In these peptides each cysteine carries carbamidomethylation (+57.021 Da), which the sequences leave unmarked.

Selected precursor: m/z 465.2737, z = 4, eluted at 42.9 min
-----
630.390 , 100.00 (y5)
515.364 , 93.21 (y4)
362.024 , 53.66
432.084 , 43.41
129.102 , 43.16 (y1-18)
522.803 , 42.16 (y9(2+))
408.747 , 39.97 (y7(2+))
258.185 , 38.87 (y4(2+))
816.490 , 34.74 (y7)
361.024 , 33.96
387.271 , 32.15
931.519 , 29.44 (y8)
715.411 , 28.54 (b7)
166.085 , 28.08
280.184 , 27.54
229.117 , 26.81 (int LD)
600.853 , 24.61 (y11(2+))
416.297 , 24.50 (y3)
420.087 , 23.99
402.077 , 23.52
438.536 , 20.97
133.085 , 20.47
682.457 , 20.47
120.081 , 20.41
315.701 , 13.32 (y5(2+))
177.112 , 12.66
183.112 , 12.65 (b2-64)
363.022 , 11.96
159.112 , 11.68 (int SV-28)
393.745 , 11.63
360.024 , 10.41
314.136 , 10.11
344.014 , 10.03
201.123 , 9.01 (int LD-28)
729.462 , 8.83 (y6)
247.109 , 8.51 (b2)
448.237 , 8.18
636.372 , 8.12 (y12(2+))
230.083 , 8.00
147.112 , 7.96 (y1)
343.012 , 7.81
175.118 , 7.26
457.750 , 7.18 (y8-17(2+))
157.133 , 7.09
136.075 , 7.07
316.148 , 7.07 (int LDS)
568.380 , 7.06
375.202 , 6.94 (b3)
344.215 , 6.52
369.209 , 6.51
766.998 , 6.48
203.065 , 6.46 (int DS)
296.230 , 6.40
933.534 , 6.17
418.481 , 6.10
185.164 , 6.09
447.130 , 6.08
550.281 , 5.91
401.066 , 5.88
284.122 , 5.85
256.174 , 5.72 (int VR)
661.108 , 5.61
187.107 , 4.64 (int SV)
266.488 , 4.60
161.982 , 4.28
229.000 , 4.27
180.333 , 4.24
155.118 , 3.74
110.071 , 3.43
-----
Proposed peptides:
- VM[Oxidation]KVLAGVLDSVDVRLK 99%
Modified residues: oxidation on M2; Formula: C82H148N22O24S; Theoretical neutral mass: 1857.0758 Da; Error: -5.4 ppm; Share of listed intensity explained: 53%; Protein match: Carbohydrate sulfotransferase 14 (CHST14, Q8NCH0); Residues: 165-181; Taxon: Homo sapiens; Measured neutral mass: 1857.066 Da

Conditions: The biological source of the sample is Homo sapiens. The protease used was trypsin. Fragmentation mode: HCD.